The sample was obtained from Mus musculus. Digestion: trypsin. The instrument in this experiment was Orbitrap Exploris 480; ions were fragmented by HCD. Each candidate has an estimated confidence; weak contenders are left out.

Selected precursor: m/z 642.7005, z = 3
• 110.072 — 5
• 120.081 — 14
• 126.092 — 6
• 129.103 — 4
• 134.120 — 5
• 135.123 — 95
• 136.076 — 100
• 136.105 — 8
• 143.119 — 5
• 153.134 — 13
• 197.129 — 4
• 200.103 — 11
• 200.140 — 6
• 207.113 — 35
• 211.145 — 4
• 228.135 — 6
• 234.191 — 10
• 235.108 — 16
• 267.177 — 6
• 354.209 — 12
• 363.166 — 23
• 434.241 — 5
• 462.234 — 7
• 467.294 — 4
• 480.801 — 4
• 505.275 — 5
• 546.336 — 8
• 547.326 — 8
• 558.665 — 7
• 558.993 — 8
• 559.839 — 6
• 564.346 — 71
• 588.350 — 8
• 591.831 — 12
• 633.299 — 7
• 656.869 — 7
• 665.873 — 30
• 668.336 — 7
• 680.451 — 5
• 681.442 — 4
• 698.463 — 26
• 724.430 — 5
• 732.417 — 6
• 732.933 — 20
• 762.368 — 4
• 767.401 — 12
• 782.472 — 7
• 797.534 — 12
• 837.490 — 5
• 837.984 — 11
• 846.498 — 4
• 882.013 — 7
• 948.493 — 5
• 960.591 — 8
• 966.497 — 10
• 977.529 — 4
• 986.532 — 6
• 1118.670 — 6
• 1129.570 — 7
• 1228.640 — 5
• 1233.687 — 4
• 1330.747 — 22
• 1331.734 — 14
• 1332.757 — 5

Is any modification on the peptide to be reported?
Yes, list a heavy SILAC label on K5, a heavy SILAC label on K12 and a heavy SILAC label on K17.

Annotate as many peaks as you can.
{"153.134": "y1", "267.177": "y2", "354.209": "y3", "467.294": "y4", "564.346": "y5", "698.463": "y6", "797.534": "y7", "960.591": "y8", "480.801": "y8^2", "1118.670": "y10", "559.839": "y10^2", "1233.687": "y11", "1330.747": "y12", "665.873": "y12^2", "732.933": "y13^2", "782.472": "y14^2", "846.498": "y15^2", "882.013": "y16^2", "588.350": "y16^3", "235.108": "b2", "363.166": "b3", "462.234": "b4", "966.497": "b9", "1129.570": "b10", "1228.640": "b11", "135.123": "y1-18", "136.105": "y1-17", "546.336": "y5-18", "547.326": "y5-17", "680.451": "y6-18", "681.442": "y6-17", "656.869": "y12-18^2", "724.430": "y13-17^2", "837.490": "y15-18^2", "837.984": "y15-17^2", "948.493": "b9-18", "207.113": "a2", "434.241": "a4", "200.103": "int(AQ)", "200.140": "int(QV-28)", "211.145": "int(PL)", "228.135": "int(QV)", "234.191": "int(VK(+6.02))", "136.076": "imm Y"}

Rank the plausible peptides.
YAQVK(+6.02)PDGTYVK(+6.02)PLSNK(+6.02) 0.99